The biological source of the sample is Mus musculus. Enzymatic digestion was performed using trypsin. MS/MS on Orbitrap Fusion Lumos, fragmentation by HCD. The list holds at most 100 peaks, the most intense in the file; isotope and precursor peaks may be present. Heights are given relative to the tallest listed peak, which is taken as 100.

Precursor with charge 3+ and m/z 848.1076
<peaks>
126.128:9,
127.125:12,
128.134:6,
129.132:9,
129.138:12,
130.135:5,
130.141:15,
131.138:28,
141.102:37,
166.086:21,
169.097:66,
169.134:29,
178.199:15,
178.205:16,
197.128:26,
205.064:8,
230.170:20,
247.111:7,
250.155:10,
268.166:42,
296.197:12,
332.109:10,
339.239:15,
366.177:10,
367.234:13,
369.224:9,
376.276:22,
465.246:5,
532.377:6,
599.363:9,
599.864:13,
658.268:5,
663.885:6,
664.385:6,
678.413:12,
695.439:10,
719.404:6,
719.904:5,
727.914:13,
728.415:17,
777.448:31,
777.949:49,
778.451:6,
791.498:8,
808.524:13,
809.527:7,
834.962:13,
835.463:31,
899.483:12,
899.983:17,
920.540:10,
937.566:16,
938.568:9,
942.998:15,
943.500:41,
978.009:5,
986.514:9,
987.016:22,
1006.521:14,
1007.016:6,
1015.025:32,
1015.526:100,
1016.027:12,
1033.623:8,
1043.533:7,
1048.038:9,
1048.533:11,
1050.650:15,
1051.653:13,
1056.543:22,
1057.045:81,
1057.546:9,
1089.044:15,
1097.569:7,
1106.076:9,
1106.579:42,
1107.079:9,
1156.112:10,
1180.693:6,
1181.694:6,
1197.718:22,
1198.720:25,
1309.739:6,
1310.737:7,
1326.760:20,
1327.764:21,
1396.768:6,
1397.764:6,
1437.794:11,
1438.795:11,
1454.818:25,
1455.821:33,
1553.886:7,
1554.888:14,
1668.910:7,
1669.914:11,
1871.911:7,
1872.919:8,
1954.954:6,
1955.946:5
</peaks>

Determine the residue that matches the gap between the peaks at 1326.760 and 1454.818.
Here the gap is 128.058, a match for glutamine (Q) with its residue mass of 128.059.

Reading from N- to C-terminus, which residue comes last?
Lysine (K).

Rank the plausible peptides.
* APVVM(ox)GSSEDVQEFLEIYRK(tmt): 99%

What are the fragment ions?
376.28 = y1; 532.38 = y2; 695.44 = y3; 808.52 = y4; 937.57 = y5; 1050.65 = y6; 1197.72 = y7; 599.36 = y7++; 1326.76 = y8; 663.89 = y8++; 1454.82 = y9; 727.91 = y9++; 1553.89 = y10; 777.45 = y10++; 1668.91 = y11; 834.96 = y11++; 899.48 = y12++; 943.00 = y13++; 986.51 = y14++; 1015.03 = y15++; 169.10 = b2; 268.17 = b3; 367.23 = b4; 678.41 = y3-NH3; 791.50 = y4-NH3; 920.54 = y5-NH3; 1033.62 = y6-NH3; 1180.69 = y7-NH3; 1309.74 = y8-NH3; 1437.79 = y9-NH3; 719.40 = y9-NH3++; 978.01 = y14-NH3++; 1006.52 = y15-NH3++; 250.16 = b3-H2O; 141.10 = a2; 339.24 = a4; 296.20 = internal PVV; 332.11 = internal SED; 230.17 = intact tag; 126.13 = reporter; 127.13 = reporter; 128.13 = reporter; 129.13 = reporter; 129.14 = reporter; 130.14 = reporter; 130.14 = reporter; 131.14 = reporter; 599.86 = y7++ 13C; 664.39 = y8++ 13C; 719.90 = y9-NH3++ 13C; 728.42 = y9++ 13C; 777.95 = y10++ 13C; 778.45 = y10++ 13C2; 809.53 = y4 13C; 899.98 = y12++ 13C; 938.57 = y5 13C; 1007.02 = y15-NH3++ 13C; 1051.65 = y6 13C; 1181.69 = y7-NH3 13C; 1198.72 = y7 13C; 1310.74 = y8-NH3 13C; 1327.76 = y8 13C; 1438.80 = y9-NH3 13C; 1455.82 = y9 13C; 1669.91 = y11 13C